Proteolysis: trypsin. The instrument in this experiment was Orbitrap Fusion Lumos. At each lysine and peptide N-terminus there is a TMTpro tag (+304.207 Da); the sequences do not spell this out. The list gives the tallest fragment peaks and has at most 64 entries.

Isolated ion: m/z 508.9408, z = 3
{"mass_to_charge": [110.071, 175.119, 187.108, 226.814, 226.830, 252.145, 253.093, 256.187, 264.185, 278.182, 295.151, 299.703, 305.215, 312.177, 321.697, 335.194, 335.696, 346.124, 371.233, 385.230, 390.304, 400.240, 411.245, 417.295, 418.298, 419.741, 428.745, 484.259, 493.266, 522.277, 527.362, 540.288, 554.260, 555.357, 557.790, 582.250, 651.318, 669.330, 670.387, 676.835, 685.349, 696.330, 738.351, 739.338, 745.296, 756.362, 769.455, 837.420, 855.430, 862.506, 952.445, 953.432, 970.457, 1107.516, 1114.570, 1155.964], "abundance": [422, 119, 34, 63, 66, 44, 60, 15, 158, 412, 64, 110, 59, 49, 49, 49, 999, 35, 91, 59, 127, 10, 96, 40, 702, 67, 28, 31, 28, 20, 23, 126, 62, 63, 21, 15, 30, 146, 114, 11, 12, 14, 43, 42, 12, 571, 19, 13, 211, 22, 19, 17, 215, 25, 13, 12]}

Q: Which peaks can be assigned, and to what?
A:
y1: 175.119
y2: 312.177
y3: 411.245
y4: 540.288
y5: 669.330
y6: 756.362
y7: 855.430
y8: 970.457
y9: 1107.516
y9 2+: 554.260
b1: 418.298
b2: 555.357
b2 2+: 278.182
b3: 670.387
b3 2+: 335.696
b4: 769.455
b4 2+: 385.230
b5 2+: 428.745
b6 2+: 493.266
b7: 1114.570
b7 2+: 557.790
y2-NH3: 295.151
y4-H2O: 522.277
y5-H2O: 651.318
y6-H2O: 738.351
y6-NH3: 739.338
y7-H2O: 837.420
y8-H2O: 952.445
y8-NH3: 953.432
b5-H2O 2+: 419.741
b6-H2O 2+: 484.259
a1: 390.304
a2: 527.362
int. VS: 187.108
int. HD: 253.093
int. SEE: 346.124
H immonium: 110.071
intact tag: 305.215

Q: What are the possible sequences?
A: LHDVSEEVHR
Confidence: 99%

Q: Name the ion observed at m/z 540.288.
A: The signal at m/z 540.288 is annotated y4: the last 4 residues (EVHR), charge 1+.

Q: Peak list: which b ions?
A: b1, b2, b3, b4, b5, b6 and b7.

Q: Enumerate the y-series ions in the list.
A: y1, y2, y3, y4, y5, y6, y7, y8 and y9.